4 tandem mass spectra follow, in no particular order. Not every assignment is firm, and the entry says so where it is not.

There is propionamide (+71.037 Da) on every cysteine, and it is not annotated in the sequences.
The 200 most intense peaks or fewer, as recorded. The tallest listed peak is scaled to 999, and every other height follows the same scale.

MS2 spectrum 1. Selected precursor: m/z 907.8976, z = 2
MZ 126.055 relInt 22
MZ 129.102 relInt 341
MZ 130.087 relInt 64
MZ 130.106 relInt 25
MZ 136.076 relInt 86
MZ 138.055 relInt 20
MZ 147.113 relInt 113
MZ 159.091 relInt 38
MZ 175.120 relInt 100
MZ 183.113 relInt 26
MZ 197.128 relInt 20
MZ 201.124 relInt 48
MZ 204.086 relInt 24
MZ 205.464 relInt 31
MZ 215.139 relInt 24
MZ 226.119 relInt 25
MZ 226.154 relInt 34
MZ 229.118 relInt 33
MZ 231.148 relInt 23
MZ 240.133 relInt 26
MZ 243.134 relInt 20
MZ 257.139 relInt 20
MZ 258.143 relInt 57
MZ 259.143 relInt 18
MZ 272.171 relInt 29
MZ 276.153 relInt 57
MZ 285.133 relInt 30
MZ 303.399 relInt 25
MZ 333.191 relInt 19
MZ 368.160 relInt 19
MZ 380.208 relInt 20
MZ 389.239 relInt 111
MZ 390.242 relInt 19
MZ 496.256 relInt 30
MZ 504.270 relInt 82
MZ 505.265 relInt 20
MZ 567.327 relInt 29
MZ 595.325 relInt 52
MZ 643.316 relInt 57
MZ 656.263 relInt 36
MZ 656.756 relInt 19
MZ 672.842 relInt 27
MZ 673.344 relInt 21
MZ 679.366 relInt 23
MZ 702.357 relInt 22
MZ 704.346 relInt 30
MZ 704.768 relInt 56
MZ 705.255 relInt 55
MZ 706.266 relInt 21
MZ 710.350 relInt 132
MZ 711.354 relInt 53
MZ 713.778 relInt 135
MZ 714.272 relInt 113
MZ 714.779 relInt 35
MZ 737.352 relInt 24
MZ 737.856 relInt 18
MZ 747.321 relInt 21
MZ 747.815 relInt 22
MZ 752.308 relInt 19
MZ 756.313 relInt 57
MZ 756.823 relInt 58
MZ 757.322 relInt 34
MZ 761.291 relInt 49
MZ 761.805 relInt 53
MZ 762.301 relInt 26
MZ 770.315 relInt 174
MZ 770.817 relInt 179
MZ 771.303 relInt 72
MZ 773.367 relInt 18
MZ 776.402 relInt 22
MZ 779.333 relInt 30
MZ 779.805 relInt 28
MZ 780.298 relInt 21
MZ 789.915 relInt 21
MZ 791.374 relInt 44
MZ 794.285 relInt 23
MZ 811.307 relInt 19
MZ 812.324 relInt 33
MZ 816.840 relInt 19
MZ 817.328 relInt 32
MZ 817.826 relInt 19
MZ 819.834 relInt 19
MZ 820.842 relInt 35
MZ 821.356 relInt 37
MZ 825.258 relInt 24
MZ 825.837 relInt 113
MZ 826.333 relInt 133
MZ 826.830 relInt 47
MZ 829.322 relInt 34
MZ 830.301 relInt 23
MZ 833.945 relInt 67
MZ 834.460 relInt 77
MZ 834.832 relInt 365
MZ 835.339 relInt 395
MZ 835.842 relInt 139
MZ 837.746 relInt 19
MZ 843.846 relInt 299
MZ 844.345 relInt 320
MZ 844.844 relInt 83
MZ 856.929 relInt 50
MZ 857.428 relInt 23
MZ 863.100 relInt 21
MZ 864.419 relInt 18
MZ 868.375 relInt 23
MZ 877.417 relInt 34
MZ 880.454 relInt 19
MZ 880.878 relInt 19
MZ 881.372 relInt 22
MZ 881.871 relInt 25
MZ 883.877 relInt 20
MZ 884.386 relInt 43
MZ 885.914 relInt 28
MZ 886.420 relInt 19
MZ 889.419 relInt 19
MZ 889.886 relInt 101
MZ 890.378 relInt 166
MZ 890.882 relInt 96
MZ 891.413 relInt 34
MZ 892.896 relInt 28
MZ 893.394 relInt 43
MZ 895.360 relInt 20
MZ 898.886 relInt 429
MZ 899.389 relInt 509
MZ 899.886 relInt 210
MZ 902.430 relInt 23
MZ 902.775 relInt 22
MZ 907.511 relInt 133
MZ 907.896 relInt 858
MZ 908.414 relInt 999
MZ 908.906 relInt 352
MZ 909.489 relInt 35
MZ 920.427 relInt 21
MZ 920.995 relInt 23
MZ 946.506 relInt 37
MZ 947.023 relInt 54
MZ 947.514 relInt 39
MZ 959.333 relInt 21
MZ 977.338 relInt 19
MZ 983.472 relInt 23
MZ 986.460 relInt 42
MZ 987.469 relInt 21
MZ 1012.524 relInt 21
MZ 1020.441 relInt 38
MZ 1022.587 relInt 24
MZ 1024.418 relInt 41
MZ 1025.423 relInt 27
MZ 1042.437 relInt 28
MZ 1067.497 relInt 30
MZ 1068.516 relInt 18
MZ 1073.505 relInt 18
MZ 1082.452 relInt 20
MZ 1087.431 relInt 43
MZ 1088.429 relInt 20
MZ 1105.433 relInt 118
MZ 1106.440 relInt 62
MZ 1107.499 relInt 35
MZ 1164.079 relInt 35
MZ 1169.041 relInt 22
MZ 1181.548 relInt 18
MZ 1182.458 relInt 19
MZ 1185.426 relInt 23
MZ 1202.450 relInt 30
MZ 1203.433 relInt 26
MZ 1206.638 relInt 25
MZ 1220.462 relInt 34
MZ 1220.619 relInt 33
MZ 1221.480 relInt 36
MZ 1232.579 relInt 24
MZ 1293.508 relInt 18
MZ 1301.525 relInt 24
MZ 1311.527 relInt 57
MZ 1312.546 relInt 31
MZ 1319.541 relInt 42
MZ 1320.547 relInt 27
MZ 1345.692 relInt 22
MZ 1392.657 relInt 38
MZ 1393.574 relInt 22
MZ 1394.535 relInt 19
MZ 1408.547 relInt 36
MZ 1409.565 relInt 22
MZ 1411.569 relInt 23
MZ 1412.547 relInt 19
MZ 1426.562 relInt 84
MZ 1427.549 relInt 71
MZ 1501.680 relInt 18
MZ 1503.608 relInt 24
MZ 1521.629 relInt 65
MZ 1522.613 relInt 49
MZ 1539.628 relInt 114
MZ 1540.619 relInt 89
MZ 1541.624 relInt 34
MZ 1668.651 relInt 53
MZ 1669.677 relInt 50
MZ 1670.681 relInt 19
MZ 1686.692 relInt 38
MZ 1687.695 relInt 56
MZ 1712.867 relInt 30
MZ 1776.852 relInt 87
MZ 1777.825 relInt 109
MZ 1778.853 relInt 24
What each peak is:
147.113  y1
276.153  y2
389.239  y3
504.270  y4
704.346  y6
791.374  y7
920.427  y8
1067.497  y9
1220.462  y10
1319.541  y11
1686.692  y14
843.846  y14++
333.191  b3
496.256  b4
595.325  b5
895.360  b7
1024.418  b8
1182.458  b10
1311.527  b11
656.263  b11++
1426.562  b12
713.778  b12++
1539.628  b13
770.315  b13++
1668.651  b14
834.832  b14++
129.102  y1-H2O
130.087  y1-NH3
258.143  y2-H2O
773.367  y7-H2O
1202.450  y10-H2O
1203.433  y10-NH3
1301.525  y11-H2O
761.291  y13-H2O++
1669.677  y14-NH3
259.143  b2-NH3
1293.508  b11-H2O
1408.547  b12-H2O
704.768  b12-H2O++
705.255  b12-NH3++
1521.629  b13-H2O
1522.613  b13-NH3
761.805  b13-NH3++
825.837  b14-H2O++
826.333  b14-NH3++
567.327  a5
898.886  precursor-H2O++
907.896  precursor++
201.124  internal-DL-CO
215.139  internal-LE-CO
229.118  internal-DL
243.134  internal-LE
368.160  internal-FGY
136.076  imm(Y)
130.106  y1-H2O M+1
390.242  y3 M+1
762.301  b13-NH3++ M+1
770.817  b13++ M+1
826.830  b14-NH3++ M+1
835.339  b14++ M+1
835.842  b14++ M+2
844.345  y14++ M+1
844.844  y14++ M+2
899.389  precursor-H2O++ M+1
899.886  precursor-H2O++ M+2
1025.423  b8 M+1
1320.547  y11 M+1
1540.619  b13 M+1
1541.624  b13 M+2
1670.681  y14-NH3 M+1
1687.695  y14 M+1
Interpretation: KFGYVDFESAEDLEK with a calcium ion in place of two protons (+37.947 Da) (unlocalised)
Reliability: very likely, 90%

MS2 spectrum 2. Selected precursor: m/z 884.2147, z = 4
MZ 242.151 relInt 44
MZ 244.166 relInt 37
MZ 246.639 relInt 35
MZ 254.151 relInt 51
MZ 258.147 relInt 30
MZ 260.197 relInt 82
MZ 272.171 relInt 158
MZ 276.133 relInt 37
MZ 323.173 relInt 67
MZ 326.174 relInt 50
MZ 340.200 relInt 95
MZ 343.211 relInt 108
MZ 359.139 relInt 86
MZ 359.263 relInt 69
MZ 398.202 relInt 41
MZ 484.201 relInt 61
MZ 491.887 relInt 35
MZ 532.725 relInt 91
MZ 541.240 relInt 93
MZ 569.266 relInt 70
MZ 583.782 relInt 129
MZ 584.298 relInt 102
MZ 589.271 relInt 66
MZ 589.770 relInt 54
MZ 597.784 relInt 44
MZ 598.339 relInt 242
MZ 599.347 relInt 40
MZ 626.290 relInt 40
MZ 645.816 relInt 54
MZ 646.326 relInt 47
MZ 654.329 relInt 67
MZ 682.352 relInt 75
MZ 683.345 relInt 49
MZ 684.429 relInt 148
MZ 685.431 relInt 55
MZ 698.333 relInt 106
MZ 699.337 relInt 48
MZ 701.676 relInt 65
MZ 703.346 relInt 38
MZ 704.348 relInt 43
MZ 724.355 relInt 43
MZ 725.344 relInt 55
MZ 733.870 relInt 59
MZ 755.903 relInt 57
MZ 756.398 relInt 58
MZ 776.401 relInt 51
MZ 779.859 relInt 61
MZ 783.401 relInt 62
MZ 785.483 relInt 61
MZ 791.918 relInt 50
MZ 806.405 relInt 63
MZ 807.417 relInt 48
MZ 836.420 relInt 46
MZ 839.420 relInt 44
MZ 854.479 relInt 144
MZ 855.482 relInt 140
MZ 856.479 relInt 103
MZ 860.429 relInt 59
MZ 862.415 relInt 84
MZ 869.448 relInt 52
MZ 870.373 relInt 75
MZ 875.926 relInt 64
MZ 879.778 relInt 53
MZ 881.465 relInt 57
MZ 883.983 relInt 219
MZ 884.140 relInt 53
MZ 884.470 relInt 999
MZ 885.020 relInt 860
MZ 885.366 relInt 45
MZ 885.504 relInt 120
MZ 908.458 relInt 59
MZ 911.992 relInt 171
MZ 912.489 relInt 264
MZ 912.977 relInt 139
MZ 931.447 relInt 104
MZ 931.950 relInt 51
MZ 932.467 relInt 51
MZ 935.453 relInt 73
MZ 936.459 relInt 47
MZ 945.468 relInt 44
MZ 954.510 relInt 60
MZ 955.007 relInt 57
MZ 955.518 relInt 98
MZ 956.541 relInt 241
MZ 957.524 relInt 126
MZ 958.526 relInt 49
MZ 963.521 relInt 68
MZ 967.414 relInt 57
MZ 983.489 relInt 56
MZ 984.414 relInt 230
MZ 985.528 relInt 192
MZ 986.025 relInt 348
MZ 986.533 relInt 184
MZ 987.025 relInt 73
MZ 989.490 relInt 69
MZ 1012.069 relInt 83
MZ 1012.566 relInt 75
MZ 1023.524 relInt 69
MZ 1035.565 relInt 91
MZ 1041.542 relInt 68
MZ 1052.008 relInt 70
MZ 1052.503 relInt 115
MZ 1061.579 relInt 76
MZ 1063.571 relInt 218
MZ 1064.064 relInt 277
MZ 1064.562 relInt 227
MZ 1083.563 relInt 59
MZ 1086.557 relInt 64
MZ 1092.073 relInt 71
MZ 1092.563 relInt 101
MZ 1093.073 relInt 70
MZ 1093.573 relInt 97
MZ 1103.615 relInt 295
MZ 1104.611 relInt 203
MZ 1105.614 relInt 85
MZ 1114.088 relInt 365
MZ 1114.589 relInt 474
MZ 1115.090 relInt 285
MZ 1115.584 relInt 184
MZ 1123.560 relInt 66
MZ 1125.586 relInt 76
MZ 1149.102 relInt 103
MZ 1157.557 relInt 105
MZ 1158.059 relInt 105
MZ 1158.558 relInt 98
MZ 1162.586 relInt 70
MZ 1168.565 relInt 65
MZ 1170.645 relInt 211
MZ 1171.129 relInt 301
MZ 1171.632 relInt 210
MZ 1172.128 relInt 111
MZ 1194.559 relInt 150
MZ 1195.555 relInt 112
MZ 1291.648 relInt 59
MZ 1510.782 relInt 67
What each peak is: none
Interpretation: no reliable match

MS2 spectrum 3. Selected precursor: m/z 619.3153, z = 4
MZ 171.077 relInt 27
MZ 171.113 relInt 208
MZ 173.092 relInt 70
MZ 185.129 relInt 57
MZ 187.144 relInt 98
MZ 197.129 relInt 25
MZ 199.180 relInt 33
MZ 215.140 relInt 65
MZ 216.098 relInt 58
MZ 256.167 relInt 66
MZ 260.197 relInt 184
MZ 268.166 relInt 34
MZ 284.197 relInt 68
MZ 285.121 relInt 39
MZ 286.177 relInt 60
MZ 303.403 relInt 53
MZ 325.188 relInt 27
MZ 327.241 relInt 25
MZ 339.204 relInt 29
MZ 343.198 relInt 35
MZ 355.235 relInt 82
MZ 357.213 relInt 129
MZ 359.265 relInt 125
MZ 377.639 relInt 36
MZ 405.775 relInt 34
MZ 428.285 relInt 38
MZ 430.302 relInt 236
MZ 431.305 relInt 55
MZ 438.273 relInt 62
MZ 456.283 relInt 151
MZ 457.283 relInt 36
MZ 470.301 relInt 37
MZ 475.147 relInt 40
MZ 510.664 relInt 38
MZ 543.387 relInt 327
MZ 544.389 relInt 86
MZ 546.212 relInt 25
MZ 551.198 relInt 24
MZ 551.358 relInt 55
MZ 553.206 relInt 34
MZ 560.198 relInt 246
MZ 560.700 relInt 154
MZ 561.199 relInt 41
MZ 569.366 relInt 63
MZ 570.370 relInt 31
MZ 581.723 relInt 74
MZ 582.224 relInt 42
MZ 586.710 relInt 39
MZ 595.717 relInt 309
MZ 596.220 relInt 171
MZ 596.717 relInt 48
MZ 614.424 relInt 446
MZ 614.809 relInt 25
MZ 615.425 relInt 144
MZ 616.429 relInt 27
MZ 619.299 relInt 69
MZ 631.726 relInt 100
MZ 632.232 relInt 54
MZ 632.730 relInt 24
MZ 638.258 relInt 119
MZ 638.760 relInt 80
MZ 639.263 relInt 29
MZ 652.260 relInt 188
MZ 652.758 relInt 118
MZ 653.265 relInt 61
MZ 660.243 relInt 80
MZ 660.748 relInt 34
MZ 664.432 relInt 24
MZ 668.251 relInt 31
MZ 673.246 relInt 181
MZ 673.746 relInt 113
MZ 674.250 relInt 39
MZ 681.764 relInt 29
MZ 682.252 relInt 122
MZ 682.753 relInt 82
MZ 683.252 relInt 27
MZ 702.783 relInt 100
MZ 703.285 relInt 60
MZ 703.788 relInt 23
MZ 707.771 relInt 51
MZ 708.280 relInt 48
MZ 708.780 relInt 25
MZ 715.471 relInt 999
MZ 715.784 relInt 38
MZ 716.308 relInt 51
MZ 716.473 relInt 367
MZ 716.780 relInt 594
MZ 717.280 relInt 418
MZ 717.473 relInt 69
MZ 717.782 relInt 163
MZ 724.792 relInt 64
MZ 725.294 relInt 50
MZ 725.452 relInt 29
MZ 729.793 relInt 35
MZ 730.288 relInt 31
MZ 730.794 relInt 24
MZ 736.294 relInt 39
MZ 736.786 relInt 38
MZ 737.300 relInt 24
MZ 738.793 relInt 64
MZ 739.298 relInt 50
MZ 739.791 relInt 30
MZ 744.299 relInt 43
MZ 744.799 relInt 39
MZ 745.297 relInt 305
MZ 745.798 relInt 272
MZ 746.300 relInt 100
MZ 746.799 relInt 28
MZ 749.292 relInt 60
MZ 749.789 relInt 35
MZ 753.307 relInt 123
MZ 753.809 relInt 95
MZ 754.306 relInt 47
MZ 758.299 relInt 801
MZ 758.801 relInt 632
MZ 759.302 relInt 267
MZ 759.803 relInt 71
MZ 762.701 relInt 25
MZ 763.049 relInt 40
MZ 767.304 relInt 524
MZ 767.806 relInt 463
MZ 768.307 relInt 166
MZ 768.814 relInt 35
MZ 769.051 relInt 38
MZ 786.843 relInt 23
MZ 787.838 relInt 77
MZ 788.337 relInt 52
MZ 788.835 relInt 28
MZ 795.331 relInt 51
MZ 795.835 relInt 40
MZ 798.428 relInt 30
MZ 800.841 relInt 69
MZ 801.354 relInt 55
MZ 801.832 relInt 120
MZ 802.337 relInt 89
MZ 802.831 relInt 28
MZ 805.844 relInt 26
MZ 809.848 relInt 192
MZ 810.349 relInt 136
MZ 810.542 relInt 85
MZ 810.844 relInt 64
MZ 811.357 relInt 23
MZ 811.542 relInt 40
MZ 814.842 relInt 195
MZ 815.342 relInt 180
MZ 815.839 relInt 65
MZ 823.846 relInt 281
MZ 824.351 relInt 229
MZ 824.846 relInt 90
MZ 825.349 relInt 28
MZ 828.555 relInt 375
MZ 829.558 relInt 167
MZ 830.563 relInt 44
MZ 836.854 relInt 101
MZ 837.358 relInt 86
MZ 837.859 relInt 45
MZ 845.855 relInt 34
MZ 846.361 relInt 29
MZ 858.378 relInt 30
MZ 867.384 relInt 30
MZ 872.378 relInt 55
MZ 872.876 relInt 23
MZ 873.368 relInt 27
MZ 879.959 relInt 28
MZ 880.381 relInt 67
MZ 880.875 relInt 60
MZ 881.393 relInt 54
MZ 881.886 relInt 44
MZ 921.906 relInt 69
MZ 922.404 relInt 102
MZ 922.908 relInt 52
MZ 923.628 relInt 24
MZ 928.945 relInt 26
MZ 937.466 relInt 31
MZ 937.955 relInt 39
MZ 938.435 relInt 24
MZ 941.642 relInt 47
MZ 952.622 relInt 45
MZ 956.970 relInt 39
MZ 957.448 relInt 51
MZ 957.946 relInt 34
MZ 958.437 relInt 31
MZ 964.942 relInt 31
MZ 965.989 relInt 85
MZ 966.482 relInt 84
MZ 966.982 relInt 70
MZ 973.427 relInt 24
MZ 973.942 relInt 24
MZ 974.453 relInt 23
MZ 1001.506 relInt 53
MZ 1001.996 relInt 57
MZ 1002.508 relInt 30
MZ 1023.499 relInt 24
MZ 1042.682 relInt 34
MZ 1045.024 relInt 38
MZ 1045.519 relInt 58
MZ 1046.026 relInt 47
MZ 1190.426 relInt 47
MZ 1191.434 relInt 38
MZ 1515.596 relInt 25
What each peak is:
260.197  y2
359.265  y3
430.302  y4
543.387  y5
614.424  y6
715.471  y7
828.555  y8
941.642  y9
1042.682  y10
798.428  y15++
879.959  y16++
937.466  y17++
965.989  y18++
1001.506  y19++
1045.024  y20++
171.113  b2
1190.426  b13
810.542  y8-H2O
405.775  y8-H2O++
923.628  y9-H2O
1515.596  b16-H2O
614.809  precursor-H2O++++
216.098  internal-SGA
256.167  internal-AIA
268.166  internal-LTA-H2O
284.197  internal-IAV
286.177  internal-LTA
355.235  internal-AIAV
357.213  internal-TAIA
431.305  y4 M+1
544.389  y5 M+1
615.425  y6 M+1
616.429  y6 M+2
716.473  y7 M+1
717.473  y7 M+2
811.542  y8-H2O M+1
829.558  y8 M+1
830.563  y8 M+2
966.482  y18++ M+1
966.982  y18++ M+2
1045.519  y20++ M+1
1046.026  y20++ M+2
1191.434  b13 M+1
Interpretation: AVSGASAGDYSDAIETLLTAIAVIK plus a calcium ion in place of two protons (+37.947 Da), site not determined
Reliability: very likely, 90%

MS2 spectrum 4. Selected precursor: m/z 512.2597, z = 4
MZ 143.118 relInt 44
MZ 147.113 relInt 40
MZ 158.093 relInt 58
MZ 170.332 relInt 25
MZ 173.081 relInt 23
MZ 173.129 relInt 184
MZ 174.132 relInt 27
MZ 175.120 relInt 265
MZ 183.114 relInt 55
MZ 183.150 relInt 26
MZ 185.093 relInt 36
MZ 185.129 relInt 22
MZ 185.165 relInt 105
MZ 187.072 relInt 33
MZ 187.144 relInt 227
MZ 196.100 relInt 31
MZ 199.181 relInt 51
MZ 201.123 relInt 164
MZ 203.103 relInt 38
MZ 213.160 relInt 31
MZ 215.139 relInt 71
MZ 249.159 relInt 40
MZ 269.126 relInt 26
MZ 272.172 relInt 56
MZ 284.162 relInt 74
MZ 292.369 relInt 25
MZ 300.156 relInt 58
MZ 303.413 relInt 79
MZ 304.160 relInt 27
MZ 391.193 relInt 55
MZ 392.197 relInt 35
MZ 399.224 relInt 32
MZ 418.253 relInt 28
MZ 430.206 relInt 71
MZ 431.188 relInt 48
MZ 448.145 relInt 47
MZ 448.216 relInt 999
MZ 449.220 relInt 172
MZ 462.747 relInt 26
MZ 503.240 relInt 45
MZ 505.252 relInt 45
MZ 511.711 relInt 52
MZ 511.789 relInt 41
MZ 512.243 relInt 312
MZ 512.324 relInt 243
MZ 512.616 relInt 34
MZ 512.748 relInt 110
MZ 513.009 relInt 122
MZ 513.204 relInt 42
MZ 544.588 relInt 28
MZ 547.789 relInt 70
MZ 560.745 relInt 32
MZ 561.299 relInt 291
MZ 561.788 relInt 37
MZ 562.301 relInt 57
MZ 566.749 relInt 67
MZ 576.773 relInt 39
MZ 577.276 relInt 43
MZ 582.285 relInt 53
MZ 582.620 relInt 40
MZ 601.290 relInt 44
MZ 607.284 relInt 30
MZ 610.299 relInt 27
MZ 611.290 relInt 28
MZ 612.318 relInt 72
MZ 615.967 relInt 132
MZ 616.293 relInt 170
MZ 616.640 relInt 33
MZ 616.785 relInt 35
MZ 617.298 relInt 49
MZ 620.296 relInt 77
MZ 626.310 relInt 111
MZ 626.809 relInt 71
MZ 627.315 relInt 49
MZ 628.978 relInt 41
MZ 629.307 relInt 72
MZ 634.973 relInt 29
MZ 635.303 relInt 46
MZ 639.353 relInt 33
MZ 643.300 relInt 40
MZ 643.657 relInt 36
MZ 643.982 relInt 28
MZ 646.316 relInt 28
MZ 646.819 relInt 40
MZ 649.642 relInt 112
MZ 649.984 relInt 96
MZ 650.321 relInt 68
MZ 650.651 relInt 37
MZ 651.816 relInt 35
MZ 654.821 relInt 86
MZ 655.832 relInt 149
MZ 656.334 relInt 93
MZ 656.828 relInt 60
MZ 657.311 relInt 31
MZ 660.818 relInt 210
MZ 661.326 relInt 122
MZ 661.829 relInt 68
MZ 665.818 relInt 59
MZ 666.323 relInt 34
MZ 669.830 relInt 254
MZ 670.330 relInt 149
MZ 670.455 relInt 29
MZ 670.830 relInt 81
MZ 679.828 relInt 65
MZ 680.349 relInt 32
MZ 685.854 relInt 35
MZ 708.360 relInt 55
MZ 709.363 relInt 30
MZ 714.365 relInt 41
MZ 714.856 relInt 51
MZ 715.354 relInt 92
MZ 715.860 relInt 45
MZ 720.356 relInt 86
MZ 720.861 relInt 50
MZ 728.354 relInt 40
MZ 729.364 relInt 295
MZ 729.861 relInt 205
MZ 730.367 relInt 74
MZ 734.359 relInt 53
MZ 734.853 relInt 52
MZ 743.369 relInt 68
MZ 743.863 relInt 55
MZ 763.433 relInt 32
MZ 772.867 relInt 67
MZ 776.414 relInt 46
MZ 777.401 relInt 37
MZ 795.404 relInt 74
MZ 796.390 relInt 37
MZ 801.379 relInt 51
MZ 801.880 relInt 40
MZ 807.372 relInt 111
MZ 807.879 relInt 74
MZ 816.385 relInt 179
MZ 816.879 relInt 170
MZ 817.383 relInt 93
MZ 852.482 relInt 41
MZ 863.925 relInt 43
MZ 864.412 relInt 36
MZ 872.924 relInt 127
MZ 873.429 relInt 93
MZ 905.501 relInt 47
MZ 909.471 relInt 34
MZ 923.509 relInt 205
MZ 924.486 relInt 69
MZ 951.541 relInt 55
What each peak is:
175.120  y1
304.160  y2
391.193  y3
196.100  y3++
448.216  y4
561.299  y5
795.404  y7
566.749  y10++
665.818  y12++
715.354  y13++
772.867  y14++
816.385  y15++
872.924  y16++
201.123  b2
158.093  y1-NH3
430.206  y4-H2O
431.188  y4-NH3
607.284  y11-H2O++
657.311  y12-NH3++
807.372  y15-H2O++
863.925  y16-H2O++
864.412  y16-NH3++
183.114  b2-H2O
284.162  b3-H2O
173.129  a2
185.093  internal-TT-H2O
187.144  internal-TL-CO
203.103  internal-TT
215.139  internal-TL
174.132  a2 M+1
449.220  y4 M+1
562.301  y5 M+1
666.323  y12++ M+1
715.860  y13++ M+1
807.879  y15-H2O++ M+1
873.429  y16++ M+1
Interpretation: VTTLSDVVVGLESFIGSER + a calcium ion in place of two protons (+37.947 Da) (site open)
Reliability: very likely, 90%

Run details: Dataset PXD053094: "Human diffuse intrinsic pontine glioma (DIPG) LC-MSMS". In terms of species, the sample is from Homo sapiens. Experimental condition: material: anti-Flag immunoprecipitate from whole-cell lysate; extract: Flag affinity pull-down, SDS-PAGE gel bands. The proteins had been digested by trypsin. Spectra were recorded on Q Exactive HF using HCD fragmentation.